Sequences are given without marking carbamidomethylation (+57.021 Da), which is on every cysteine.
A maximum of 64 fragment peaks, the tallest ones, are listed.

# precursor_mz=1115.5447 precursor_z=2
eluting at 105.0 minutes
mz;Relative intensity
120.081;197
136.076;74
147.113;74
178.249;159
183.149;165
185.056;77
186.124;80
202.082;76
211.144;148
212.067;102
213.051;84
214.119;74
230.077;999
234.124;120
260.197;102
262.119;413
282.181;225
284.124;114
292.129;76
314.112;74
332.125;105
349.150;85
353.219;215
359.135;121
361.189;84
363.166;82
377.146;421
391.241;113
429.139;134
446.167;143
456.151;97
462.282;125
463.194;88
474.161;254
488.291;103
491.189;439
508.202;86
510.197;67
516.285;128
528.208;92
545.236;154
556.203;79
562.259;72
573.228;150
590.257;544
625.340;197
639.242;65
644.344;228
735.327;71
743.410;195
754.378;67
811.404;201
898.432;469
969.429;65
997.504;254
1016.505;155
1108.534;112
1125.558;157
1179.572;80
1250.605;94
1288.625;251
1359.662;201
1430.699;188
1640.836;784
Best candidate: DNFNVPLAAYQVSGEYAMLK - 99%
PTMs: none
Elemental formula: C101H152N24O31S
Calculated mass: 2229.0776 Da
Backbone bonds with an ion: 16 of 19
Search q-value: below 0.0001
Observed mass: 2229.075 Da
Order taken from the database: D1-N2, P6-L7, Y16-A17
Peak labels:
* 120.081 = Imm-F
* 136.076 = Imm-Y
* 147.113 = y1
* 183.149 = int. PL-CO
* 186.124 = int. NV-CO
* 202.082 = a2
* 211.144 = int. PL
* 212.067 = b2-H2O
* 213.051 = b2-NH3
* 214.119 = int. NV
* 230.077 = b2
* 234.124 = int. NF-CO
* 260.197 = y2
* 262.119 = int. NF
* 282.181 = int. PLA
* 292.129 = int. YQ
* 349.150 = a3
* 353.219 = int. PLAA
* 359.135 = b3-H2O
* 361.189 = int. FNV
* 363.166 = int. AYQ
* 377.146 = b3
* 391.241 = y3
* 463.194 = a4
* 474.161 = b4-NH3
* 491.189 = b4
* 516.285 = int. PLAAY
* 562.259 = a5
* 573.228 = b5-NH3
* 590.257 = b5
* 625.340 = y5
* 644.344 = int. PLAAYQ
* 754.378 = y6
* 811.404 = y7
* 898.432 = y8
* 997.504 = y9
* 1108.534 = y10-NH3
* 1125.558 = y10
* 1288.625 = y11
* 1359.662 = y12
* 1430.699 = y13
* 1640.836 = y15

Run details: Species of origin: Moorella thermoacetica ATCC 39073. Recorded for this sample: strain: ATCC 39073. The proteins were cleaved with trypsin. Acquisition details: instrument Orbitrap Fusion Lumos, fragmentation HCD.